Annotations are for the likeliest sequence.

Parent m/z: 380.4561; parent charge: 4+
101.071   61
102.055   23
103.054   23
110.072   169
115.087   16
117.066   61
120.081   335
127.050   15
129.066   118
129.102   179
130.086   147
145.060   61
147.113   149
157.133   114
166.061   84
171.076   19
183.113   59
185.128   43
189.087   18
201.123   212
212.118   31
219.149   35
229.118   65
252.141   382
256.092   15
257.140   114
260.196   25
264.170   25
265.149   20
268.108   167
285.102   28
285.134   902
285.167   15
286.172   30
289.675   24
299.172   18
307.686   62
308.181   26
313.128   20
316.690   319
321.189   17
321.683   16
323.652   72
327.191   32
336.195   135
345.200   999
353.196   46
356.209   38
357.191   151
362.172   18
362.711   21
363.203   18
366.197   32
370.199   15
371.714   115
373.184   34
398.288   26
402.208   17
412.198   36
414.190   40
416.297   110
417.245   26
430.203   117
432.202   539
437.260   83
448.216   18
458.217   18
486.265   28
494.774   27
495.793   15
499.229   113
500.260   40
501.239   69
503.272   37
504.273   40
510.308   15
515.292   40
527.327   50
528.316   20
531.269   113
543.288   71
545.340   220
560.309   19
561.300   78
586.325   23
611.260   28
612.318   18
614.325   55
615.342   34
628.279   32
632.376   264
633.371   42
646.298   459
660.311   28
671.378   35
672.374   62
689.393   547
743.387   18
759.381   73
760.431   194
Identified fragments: y1 +K 147.11 | y2 +L 260.20 | y3 +R 416.30 | y4 +E 545.34 | y5 +S 632.38 | y5²⁺ 316.69 | y6 +G 689.39 | y6²⁺ 345.20 | y7 +A 760.43 | y8²⁺ +L 437.26 | y9²⁺ +D 494.77 | b2 +FH 285.13 | b3 +F 432.20 | b4 +V 531.27 | b5 +D 646.30 | b5²⁺ 323.65 | b6 +L 759.38 | y1-H2O 129.10 | y1-NH3 130.09 | y3-H2O 398.29 | y4-H2O 527.33 | y4-NH3 528.32 | y4-H2O²⁺ 264.17 | y5-NH3 615.34 | y5-H2O²⁺ 307.69 | y6-H2O 671.38 | y6-H2O²⁺ 336.20 | y7-H2O²⁺ 371.71 | y9-NH3²⁺ 486.27 | b3-H2O 414.19 | a2 257.14 | a4 503.27 | internal-AG-CO 101.07 | internal-GS-CO 117.07 | internal-GS-H2O 127.05 | internal-AG 129.07 | internal-GS 145.06 | internal-LA-CO 157.13 | internal-LA 185.13 | internal-DL-CO 201.12 | internal-DL 229.12 | internal-FVD 362.17 | internal-SER 373.18 | internal-GSER 430.20 | internal-HFVD 499.23 | imm. E 102.06 | imm. H 110.07 | imm. F 120.08
Peptide matches:
1. FHFVDLAGSERLK | 99%
Modifications: none
Molecular formula: C70H107N19O19
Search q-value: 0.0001

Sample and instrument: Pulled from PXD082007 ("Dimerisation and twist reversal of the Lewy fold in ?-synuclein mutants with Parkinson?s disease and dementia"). The sample was prepared from Homo sapiens. Peptides were produced with trypsin as the protease. Which fragmentation method? HCD.